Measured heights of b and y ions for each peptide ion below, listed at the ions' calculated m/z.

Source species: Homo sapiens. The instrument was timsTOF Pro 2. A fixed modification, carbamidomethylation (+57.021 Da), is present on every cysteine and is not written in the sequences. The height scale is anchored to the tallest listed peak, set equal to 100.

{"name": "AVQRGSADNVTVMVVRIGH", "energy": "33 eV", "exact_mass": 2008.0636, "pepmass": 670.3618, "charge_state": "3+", "peaks": [[299.171, 11.7, "b3"], [340.714, 30.0, "y6^2"], [406.234, 33.5, "y7^2"], [450.220, 29.5, "b9^2"], [455.768, 19.4, "y8^2"], [482.283, 22.9, "y4"], [499.754, 32.7, "b10^2"], [506.292, 25.6, "y9^2"], [512.294, 6.2, "b5"], [550.278, 51.1, "b11^2"], [581.352, 37.2, "y5"], [599.326, 1.4, "b6"], [612.848, 16.0, "y11^2"], [665.333, 23.1, "b13^2"], [670.361, 100.0, "y12^2"], [670.363, 39.9, "b7"], [680.420, 31.6, "y6"], [705.880, 17.5, "y13^2"], [714.867, 20.5, "b14^2"], [749.396, 10.9, "y14^2"], [785.390, 21.8, "b8"], [811.461, 34.0, "y7"], [842.452, 19.2, "b16^2"], [899.433, 20.5, "b9"], [910.529, 23.7, "y8"], [919.986, 21.2, "y17^2"], [927.504, 15.4, "b18^2"], [998.501, 11.9, "b10"], [1011.577, 15.9, "y9"], [1099.549, 8.5, "b11"], [1198.617, 12.3, "b12"], [1224.688, 9.3, "y11"], [1329.658, 10.9, "b13"]]}

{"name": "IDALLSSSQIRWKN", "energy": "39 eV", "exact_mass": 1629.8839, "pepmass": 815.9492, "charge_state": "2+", "peaks": [[300.155, 81.0, "b3"], [413.239, 41.3, "b4"], [447.235, 38.0, "y3"], [526.324, 33.1, "b5"], [603.336, 71.1, "y4"], [716.420, 76.0, "y5"], [844.479, 36.4, "y6"], [915.478, 57.9, "b9"], [931.511, 76.9, "y7"], [1018.543, 100.0, "y8"], [1105.575, 92.6, "y9"], [1184.663, 77.7, "b11"], [1218.659, 45.5, "y10"], [1370.743, 43.0, "b12"]]}

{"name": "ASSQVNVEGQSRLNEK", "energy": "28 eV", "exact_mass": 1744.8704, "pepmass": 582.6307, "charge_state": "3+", "peaks": [[276.155, 17.2, "y2"], [374.167, 26.7, "b4"], [466.251, 25.8, "y8^2"], [473.235, 2.7, "b5"], [530.773, 31.8, "y9^2"], [580.307, 45.1, "y10^2"], [587.278, 8.6, "b6"], [637.328, 100.0, "y11^2"], [678.847, 29.1, "b13^2"], [686.347, 30.9, "b7"], [686.863, 87.8, "y12^2"], [750.892, 27.3, "y13^2"], [794.408, 35.9, "y14^2"], [837.924, 28.5, "y15^2"], [872.411, 2.7, "b9"], [874.474, 16.0, "y7"], [931.496, 15.7, "y8"], [1060.538, 40.9, "y9"], [1159.607, 27.6, "y10"], [1273.650, 18.4, "y11"]]}

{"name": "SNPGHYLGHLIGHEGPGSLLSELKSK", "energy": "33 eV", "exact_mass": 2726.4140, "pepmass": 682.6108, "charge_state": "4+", "peaks": [[202.082, 17.6, "b2"], [356.156, 45.6, "b4"], [402.745, 55.7, "y7^2"], [459.287, 56.9, "y8^2"], [475.324, 27.2, "y4"], [482.225, 48.1, "b9^2"], [579.840, 82.0, "y11^2"], [604.366, 48.1, "y5"], [608.351, 47.3, "y12^2"], [623.820, 51.5, "b12^2"], [656.279, 31.4, "b6"], [691.398, 56.5, "y6"], [692.349, 61.9, "b13^2"], [756.871, 20.1, "b14^2"], [769.912, 40.2, "y15^2"], [785.381, 41.4, "b15^2"], [804.483, 81.6, "y7"], [826.384, 20.1, "b8"], [826.454, 48.5, "y16^2"], [882.996, 47.3, "y17^2"], [905.935, 100.0, "b18^2"], [917.567, 18.0, "y8"], [962.477, 34.3, "b19^2"], [963.443, 34.3, "b9"], [980.037, 45.6, "y19^2"], [1004.599, 11.7, "y9"], [1019.019, 55.7, "b20^2"], [1036.579, 21.8, "y20^2"], [1061.620, 29.7, "y10"], [1076.527, 26.0, "b10"], [1158.673, 36.8, "y11"], [1215.150, 27.2, "y23^2"], [1215.694, 20.9, "y12"], [1246.633, 31.0, "b12"], [1247.646, 15.5, "b24^2"], [1383.692, 29.7, "b13"]]}

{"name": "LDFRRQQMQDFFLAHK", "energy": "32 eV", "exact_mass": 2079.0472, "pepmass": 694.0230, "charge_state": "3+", "peaks": [[355.209, 98.5, "y3"], [532.288, 67.9, "b4"], [659.820, 78.4, "b10^2"], [696.840, 26.9, "y11^2"], [733.354, 53.7, "b11^2"], [762.430, 55.2, "y6"], [774.891, 60.4, "y12^2"], [806.888, 93.3, "b12^2"], [863.430, 100.0, "b13^2"], [898.949, 37.3, "b14^2"], [944.506, 89.6, "b7"], [967.478, 60.4, "b15^2"], [1136.556, 93.3, "y9"]]}

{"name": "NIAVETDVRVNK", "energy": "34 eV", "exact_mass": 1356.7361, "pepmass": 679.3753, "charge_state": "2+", "peaks": [[299.171, 48.2, "b3"], [398.240, 49.8, "b4"], [516.325, 52.3, "y4"], [615.394, 100.0, "y5"], [730.421, 43.1, "y6"], [831.468, 40.6, "y7"], [960.511, 47.2, "y8"], [1059.579, 42.1, "y9"], [1130.616, 71.6, "y10"]]}

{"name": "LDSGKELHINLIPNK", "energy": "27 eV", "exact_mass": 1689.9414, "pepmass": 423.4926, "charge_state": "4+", "peaks": [[261.156, 25.2, "y2"], [316.150, 19.2, "b3"], [358.208, 40.1, "y3"], [440.730, 46.3, "b8^2"], [471.293, 18.3, "y4"], [497.272, 49.4, "b9^2"], [554.293, 100.0, "b10^2"], [595.848, 19.2, "y10^2"], [610.835, 20.2, "b11^2"], [630.309, 17.1, "b6"], [688.406, 20.9, "y12^2"], [698.420, 17.3, "y6"], [743.393, 37.5, "b7"], [789.436, 15.9, "y14^2"], [811.504, 13.8, "y7"], [880.452, 17.8, "b8"], [993.536, 2.1, "b9"], [1107.579, 2.6, "b10"]]}

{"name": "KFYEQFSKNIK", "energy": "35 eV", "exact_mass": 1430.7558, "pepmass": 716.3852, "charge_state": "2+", "peaks": [[374.240, 49.7, "y3"], [502.335, 49.7, "y4"], [568.277, 61.4, "b4"], [589.367, 37.2, "y5"], [696.335, 46.9, "b5"], [736.435, 17.9, "y6"], [930.436, 41.4, "b7"], [993.536, 100.0, "y8"], [1058.531, 71.7, "b8"], [1156.600, 63.4, "y9"], [1285.658, 9.0, "b10"], [1303.668, 56.5, "y10"]]}

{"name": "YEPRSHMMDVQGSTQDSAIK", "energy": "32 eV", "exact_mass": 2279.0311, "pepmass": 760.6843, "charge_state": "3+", "peaks": [[385.683, 70.8, "b6^2"], [451.203, 84.5, "b7^2"], [516.723, 54.8, "b8^2"], [517.759, 67.9, "y10^2"], [533.293, 43.5, "y5"], [567.293, 45.2, "y11^2"], [574.237, 87.5, "b9^2"], [623.771, 100.0, "b10^2"], [633.299, 59.5, "b5"], [661.352, 65.5, "y6"], [687.800, 22.0, "b11^2"], [690.327, 59.5, "y13^2"], [759.827, 58.9, "b13^2"], [762.399, 13.7, "y7"], [770.358, 92.9, "b6"], [849.431, 28.6, "y8"], [901.398, 43.5, "b7"], [906.453, 58.9, "y9"], [994.470, 65.5, "y18^2"], [1034.511, 33.9, "y10"], [1058.991, 29.2, "y19^2"], [1067.470, 33.3, "b19^2"], [1133.580, 39.9, "y11"], [1147.466, 60.1, "b9"], [1246.534, 43.5, "b10"], [1248.607, 5.4, "y12"]]}

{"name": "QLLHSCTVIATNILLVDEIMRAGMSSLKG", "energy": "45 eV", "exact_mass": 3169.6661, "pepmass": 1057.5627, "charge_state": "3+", "peaks": [[242.150, 23.7, "b2"], [317.218, 12.2, "y3"], [355.234, 23.2, "b3"], [492.293, 13.4, "b4"], [562.300, 16.6, "b10^2"], [579.325, 15.9, "b5"], [640.328, 21.0, "y12^2"], [669.845, 21.0, "b12^2"], [679.344, 15.9, "y7"], [726.387, 17.1, "b13^2"], [739.356, 26.3, "b6"], [750.381, 13.4, "y8"], [839.471, 24.6, "b15^2"], [906.483, 16.3, "y9"], [939.472, 23.4, "b8"], [974.024, 39.3, "y18^2"], [1024.548, 22.2, "y19^2"], [1037.523, 8.8, "y10"], [1052.556, 100.0, "b9"], [1060.066, 29.8, "y20^2"], [1116.608, 25.4, "y21^2"], [1123.593, 21.9, "b10"], [1166.142, 19.0, "y22^2"], [1224.641, 6.8, "b11"], [1275.182, 20.2, "b23^2"], [1279.650, 7.1, "y12"], [1296.682, 15.4, "y24^2"], [1338.683, 2.2, "b12"], [1340.198, 14.6, "y25^2"], [1340.703, 12.4, "b24^2"], [1394.677, 13.2, "y13"], [1408.727, 21.2, "y26^2"], [1427.735, 17.3, "b26^2"], [1451.767, 12.0, "b13"], [1465.269, 17.1, "y27^2"], [1484.277, 11.0, "b27^2"]]}